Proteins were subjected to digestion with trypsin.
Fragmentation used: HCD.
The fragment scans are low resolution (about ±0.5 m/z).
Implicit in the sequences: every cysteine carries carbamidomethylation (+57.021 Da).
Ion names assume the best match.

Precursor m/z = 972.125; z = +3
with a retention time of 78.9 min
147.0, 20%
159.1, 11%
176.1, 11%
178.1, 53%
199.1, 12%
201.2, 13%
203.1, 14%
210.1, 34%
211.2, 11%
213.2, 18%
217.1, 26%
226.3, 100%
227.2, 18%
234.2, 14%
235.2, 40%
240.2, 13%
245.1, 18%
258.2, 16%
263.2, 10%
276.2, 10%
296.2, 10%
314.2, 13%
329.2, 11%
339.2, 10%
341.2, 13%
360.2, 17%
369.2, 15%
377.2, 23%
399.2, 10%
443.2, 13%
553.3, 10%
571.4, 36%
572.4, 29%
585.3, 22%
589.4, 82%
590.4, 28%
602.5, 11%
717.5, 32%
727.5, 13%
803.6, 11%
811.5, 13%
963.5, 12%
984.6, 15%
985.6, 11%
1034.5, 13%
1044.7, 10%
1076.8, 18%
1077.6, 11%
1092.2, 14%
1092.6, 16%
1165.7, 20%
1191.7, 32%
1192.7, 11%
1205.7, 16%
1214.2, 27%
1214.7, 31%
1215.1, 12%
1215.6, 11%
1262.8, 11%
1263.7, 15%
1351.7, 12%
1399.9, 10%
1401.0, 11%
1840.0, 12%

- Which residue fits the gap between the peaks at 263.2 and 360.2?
  The peaks are 97.0 apart, matching proline (P) with residue mass 97.1.

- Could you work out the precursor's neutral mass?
  2913.353 Da, where the mass equals 3 times (m/z − 1.00728).

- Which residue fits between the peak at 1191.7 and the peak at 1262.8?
  A difference of 71.1 is observed; it matches alanine (A), residue mass 71.0.

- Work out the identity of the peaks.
  147.0: y1 +K, 276.2: y2 +E, 377.2: y3 +T, 589.4: y5 +PD, 803.6: y7 +TL, 963.5: y8 +C, 1076.8: y9 +I, 1191.7: y10 +D, 1262.8: y11 +A, 1034.5: y18++, 1092.2: y19++ +D, 1165.7: y20++ +F, 1214.2: y21++ +P, 263.2: b2 +YV, 360.2: b3 +P, 585.3: b5 +KP, 258.2: y2-H2O, 571.4: y5-H2O, 235.2: a2, 245.1: b2-H2O or b4++, 590.4: y5 iso1, 1077.6: y9 iso1, 1192.7: y10 iso1

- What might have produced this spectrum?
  {"YVPKPFDGESFTFHADICTLPDTEK": 0.99}

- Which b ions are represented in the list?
  b2, b3 and b5.

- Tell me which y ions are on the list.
  y1, y2, y3, y5, y7, y8, y9, y10, y11, y18, y19, y20 and y21.

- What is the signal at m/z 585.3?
  m/z 585.3: b5, the first 5 residues (YVPKP), charge 1+.